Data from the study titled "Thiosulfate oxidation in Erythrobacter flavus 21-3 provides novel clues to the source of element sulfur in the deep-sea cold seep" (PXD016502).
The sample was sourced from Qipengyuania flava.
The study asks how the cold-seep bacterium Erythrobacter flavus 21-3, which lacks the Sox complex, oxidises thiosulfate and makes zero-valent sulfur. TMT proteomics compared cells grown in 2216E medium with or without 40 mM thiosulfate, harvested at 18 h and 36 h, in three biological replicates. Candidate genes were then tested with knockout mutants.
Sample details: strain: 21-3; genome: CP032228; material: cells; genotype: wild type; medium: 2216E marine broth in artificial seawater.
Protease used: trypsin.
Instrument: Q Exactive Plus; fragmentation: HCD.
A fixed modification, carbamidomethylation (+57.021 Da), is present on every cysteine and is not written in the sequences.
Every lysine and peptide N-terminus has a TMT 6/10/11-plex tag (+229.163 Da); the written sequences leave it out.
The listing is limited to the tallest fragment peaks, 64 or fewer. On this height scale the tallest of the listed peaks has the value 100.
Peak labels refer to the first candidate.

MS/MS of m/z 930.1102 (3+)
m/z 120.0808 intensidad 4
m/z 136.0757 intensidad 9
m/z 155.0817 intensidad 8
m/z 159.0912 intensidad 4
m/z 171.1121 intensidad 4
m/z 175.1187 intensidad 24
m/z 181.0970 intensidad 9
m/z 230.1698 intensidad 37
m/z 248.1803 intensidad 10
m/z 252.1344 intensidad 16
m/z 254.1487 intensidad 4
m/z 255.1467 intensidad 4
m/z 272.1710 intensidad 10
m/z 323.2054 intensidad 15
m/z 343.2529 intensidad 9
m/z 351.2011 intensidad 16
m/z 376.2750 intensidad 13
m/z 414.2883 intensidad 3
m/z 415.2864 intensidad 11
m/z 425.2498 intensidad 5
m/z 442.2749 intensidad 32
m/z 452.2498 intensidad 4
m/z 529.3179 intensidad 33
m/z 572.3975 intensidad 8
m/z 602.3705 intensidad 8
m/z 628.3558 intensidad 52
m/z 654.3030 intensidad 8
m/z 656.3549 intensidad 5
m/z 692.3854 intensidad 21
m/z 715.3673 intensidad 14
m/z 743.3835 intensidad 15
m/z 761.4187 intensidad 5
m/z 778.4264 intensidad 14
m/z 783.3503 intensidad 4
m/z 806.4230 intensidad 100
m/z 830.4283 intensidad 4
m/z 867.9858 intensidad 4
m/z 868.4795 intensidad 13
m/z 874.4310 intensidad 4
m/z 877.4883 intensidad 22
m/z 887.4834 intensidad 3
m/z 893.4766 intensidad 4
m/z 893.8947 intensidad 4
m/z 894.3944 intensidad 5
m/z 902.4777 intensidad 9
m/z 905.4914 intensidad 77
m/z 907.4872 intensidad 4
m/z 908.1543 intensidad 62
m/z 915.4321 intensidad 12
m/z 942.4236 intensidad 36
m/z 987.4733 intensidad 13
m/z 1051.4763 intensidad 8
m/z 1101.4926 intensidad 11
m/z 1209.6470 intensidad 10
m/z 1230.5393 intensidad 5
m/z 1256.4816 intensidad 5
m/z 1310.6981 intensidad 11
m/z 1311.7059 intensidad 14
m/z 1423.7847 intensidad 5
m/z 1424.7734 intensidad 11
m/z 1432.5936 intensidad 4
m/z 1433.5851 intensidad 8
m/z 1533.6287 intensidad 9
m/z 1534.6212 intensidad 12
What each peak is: 175.1187 (y1 +R), 442.2749 (y4 +PGI), 628.3558 (y5 +W), 743.3835 (y6 +D), 915.4321 (y8 +GD), 1101.4926 (y10 +GE), 1230.5393 (y11 +E), 1432.5936 (y13 +SD), 1533.6287 (y14 +T), 893.8947 (y17^2 +PGV), 942.4236 (y18^2 +P), 343.2529 (b1 +I), 414.2883 (b2 +A), 529.3179 (b3 +D), 692.3854 (b4 +Y), 806.4230 (b5 +N), 905.4914 (b6 +V), 425.2498 (y4-NH3), 887.4834 (b6-H2O), 778.4264 (a5), 155.0817 (PG internal), 171.1121 (GI internal), 252.1344 (PPG internal), 254.1487 (PGV internal), 351.2011 (VPPG internal), 452.2498 (PPGVT internal), 136.0757 (imm Y), 159.0912 (imm W), 230.1698 (intact tag), 894.3944 (y17^2 M+1), 1534.6212 (y14 M+1)
Peptide call: IADYNVPPGVTSDEGEGDDWPGIR, very strong
PTMs: only the fixed ones
Elemental formula: C119[13C]4H183N30[15N]O43
Backbone bonds with an ion: 16 of 23
Source protein: NADPH-dependent oxidoreductase (D0Y83_04900, A0A5P6N9H7)